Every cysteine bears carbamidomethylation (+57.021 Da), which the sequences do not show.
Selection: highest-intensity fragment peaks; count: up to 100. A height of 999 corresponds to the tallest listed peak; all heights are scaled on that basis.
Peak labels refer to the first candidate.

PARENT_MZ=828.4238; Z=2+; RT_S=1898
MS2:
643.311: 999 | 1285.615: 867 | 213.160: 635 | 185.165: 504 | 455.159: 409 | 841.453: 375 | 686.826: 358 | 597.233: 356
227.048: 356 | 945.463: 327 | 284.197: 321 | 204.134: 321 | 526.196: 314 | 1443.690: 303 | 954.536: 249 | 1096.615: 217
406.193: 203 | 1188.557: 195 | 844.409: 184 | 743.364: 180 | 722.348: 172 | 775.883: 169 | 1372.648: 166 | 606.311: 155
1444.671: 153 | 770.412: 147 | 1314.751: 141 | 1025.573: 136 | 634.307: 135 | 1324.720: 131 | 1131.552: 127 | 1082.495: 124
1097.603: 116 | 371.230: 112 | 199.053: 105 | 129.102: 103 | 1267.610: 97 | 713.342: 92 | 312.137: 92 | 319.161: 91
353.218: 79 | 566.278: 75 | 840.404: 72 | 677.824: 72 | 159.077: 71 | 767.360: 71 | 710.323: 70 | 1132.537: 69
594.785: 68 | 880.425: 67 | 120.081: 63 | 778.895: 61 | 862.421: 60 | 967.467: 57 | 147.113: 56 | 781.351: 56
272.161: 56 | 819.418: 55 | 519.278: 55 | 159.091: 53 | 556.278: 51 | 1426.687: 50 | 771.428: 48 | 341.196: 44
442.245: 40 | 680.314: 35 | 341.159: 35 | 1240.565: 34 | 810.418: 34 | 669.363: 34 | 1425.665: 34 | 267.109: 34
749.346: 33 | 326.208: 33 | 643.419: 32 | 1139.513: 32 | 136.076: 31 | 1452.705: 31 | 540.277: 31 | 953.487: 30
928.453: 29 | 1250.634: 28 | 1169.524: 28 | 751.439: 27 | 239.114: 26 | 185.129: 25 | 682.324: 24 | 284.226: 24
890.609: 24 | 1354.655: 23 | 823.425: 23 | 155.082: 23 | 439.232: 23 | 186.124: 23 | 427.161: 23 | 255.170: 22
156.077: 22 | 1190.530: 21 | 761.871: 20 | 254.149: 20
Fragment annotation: 147.113 [y1 +K], 204.134 [y2 +G], 319.161 [y3 +D], 406.193 [y4 +S], 519.278 [y5 +I], 606.311 [y6 +S], 743.364 [y7 +H], 844.409 [y8 +T], 945.463 [y9 +T], 1131.552 [y10 +W], 566.278 [y10++], 1188.557 [y11 +G], 594.785 [y11++], 1285.615 [y12 +P], 643.311 [y12++], 1372.648 [y13 +S], 686.826 [y13++], 1443.690 [y14 +A], 722.348 [y14++], 778.895 [y15++ +L], 213.160 [b2 +VL], 284.197 [b3 +A], 371.230 [b4 +S], 1452.705 [b14], 129.102 [y1-H2O], 186.124 [y2-H2O], 1267.610 [y12-H2O], 634.307 [y12-H2O++], 677.824 [y13-H2O++], 1425.665 [y14-H2O], 713.342 [y14-H2O++], 353.218 [b4-H2O], 185.165 [a2], 819.418 [p-H2O++], 155.082 [int PG], 159.077 [int AS], 185.129 [int LA], 239.114 [int TH], 254.149 [int LAS-H2O], 272.161 [int LAS], 341.159 [int PGW], 439.232 [int THSI], 680.314 [int PGWTTH], 159.091 [immonium W]
First choice: VLASPGWTTHSISDGK
Estimated confidence: firm, 99%
Lower-ranked matches: n/a
Theoretical neutral mass: 1654.8315 Da
Precursor error: +0.9 ppm
Protein: Prostaglandin reductase 1 (PTGR1, Q14914)
Measured neutral mass: 1654.833 Da

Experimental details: Origin (species): Homo sapiens. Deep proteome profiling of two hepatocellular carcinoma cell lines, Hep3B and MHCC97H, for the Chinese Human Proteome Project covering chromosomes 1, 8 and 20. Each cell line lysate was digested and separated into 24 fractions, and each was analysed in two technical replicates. Recorded for this sample: run type: fraction series; strain: MHCC97H; material: cells; health: hepatocellular carcinoma; method: Q Exactive, data-dependent LC-MS/MS; fraction: fraction 12. Spectra were acquired by HCD fragmentation.